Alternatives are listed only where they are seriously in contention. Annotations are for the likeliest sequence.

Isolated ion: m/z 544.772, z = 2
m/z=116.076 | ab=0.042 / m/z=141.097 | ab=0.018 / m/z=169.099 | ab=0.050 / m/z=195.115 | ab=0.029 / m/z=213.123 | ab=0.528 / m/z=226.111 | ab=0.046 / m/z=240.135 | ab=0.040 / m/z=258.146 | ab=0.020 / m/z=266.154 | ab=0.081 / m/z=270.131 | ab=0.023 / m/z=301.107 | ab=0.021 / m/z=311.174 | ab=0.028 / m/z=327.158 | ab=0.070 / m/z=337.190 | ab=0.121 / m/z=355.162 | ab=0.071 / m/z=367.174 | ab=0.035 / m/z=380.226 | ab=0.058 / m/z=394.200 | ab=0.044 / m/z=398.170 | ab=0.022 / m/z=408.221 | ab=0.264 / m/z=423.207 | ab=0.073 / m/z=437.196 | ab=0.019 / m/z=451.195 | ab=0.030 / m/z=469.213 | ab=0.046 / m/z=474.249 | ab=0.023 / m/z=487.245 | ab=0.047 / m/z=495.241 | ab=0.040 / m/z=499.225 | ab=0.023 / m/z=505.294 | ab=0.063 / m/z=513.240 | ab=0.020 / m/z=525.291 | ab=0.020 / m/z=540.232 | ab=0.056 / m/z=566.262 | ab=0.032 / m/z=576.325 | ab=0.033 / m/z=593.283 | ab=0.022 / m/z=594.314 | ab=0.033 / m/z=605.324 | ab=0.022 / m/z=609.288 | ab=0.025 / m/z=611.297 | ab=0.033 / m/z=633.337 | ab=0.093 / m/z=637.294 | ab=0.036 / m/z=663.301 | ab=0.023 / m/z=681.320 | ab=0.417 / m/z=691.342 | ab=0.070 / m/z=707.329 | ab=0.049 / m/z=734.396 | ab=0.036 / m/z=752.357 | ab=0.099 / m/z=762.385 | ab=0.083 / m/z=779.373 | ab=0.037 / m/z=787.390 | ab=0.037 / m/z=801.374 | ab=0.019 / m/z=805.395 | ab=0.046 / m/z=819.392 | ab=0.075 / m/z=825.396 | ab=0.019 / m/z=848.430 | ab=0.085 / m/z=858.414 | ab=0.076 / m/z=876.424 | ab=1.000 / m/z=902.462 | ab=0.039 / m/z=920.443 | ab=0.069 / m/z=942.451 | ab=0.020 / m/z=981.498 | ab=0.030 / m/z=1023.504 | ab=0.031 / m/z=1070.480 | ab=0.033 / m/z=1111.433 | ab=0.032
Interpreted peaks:
213.123,y2 +PP
327.158,y4 +GG
513.240,y6 +GE
681.320,y8 +PA
752.357,y9 +A
920.443,y11 +PA
169.099,b2 +AP
266.154,b3 +P
337.190,b4 +A
408.221,b5 +A
505.294,b6 +P
576.325,b7 +A
633.337,b8 +G
762.385,b9 +E
819.392,b10 +G
876.424,b11 +G
195.115,y2-H2O
566.262,y7-H2O
663.301,y8-H2O
805.395,y10-H2O
902.462,y11-H2O
801.374,b10-H2O
858.414,b11-H2O
141.097,a2
380.226,a5
734.396,a9
848.430,a11
240.135,internal PAA
311.174,internal AAPA
355.162,internal PAGE
469.213,internal PAGEGG
Proposed sequence: APPAAPAGEGGPP
Reliability: 99%
PTMs: none
Bonds covered: 10 of 12
Protein: Vesicle-associated membrane protein 2 (VAMP2, P63027)
Protein positions: 8-20
Species: Homo sapiens
Precursor neutral mass: 1087.529 Da

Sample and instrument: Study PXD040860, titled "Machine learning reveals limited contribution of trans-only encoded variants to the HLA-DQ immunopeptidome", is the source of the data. Species: Homo sapiens. No digest: the peptides were measured without adding a protease. Acquisition instrument: TripleTOF 5600.